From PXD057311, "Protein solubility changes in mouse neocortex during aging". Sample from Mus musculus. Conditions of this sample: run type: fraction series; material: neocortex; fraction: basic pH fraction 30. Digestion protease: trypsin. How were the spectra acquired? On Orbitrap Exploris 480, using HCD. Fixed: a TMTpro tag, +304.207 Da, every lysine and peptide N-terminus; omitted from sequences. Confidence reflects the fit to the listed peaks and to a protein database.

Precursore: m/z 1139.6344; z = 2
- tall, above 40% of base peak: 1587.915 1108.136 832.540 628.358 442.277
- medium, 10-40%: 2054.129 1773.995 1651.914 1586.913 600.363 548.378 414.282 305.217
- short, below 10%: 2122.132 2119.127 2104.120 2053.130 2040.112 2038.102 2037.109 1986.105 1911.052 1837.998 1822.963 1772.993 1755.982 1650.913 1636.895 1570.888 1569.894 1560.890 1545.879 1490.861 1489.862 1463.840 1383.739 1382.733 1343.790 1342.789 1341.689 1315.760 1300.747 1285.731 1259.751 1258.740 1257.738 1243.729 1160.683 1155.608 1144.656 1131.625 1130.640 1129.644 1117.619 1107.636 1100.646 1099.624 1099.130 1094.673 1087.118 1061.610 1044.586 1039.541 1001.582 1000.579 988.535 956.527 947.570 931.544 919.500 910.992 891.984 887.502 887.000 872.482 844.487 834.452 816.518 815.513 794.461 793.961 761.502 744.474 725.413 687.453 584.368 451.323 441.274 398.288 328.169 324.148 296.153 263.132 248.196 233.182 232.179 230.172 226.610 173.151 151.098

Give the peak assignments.
  451.323 y1
  548.378 y2
  761.502 y4
  832.540 y5
  947.570 y6
  1061.610 y7
  1160.683 y8
  1259.751 y9
  1650.913 y12
  442.277 b1
  628.358 b2
  725.413 b3
  872.482 b4
  687.453 y3-NH3
  744.474 y4-NH3
  815.513 y5-NH3
  1044.586 y7-NH3
  1342.789 y10-CH4SO
  1489.862 y11-CH4SO
  1586.913 y12-CH4SO
  1772.993 y13-CH4SO
  1382.733 b9-CH4SO
  414.282 a1
  600.363 a2
  844.487 a4
  1107.636 precursor-CH4SO^2+
  305.217 whole tag
  816.518 y5-NH3 iso1
  1343.790 y10-CH4SO iso1
  1383.739 b9-CH4SO iso1
  1490.861 y11-CH4SO iso1

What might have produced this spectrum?
HWPFM[Oxidation]VVNDAGRPK (0.99)

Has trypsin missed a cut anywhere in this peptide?
No, none.

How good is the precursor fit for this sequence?
Calculated m/z 1139.6242 implies an error of +9.0 ppm.

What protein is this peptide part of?
Heat shock cognate 71 kDa protein (Hspa8, P63017), residues 89 to 102.

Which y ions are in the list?
y1, y2, y4, y5, y6, y7, y8, y9 and y12.